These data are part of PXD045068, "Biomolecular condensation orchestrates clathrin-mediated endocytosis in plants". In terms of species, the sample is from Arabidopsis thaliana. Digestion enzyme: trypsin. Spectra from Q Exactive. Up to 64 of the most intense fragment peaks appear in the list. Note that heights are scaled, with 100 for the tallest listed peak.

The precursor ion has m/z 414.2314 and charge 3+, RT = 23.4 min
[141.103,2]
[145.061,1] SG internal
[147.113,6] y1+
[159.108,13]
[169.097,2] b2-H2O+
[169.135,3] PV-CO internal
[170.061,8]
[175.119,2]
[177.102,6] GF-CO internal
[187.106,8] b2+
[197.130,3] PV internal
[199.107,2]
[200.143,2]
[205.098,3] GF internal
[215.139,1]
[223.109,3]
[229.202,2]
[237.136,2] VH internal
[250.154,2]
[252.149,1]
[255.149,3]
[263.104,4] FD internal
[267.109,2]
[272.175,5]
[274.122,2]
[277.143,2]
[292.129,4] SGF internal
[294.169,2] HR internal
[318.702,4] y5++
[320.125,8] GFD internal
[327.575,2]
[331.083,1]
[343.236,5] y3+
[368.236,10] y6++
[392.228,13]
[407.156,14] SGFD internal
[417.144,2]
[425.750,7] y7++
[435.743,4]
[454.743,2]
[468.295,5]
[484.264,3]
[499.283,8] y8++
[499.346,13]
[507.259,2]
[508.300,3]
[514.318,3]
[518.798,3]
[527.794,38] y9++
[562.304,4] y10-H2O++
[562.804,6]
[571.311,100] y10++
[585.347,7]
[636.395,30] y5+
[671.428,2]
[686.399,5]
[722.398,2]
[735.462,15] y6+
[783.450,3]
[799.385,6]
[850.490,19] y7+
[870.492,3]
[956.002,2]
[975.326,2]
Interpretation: VSGFDVHRPVK
Certainty: almost certain
Mods: none
Monoisotopic mass: 1239.6724 Da
Mass error: -0.0 ppm
Share of listed intensity explained: 68%
Backbone bonds with an ion: 8 of 10
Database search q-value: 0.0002
Observed mass: 1239.672 Da
Residues the ladder does not order: H7-R8, P9-V10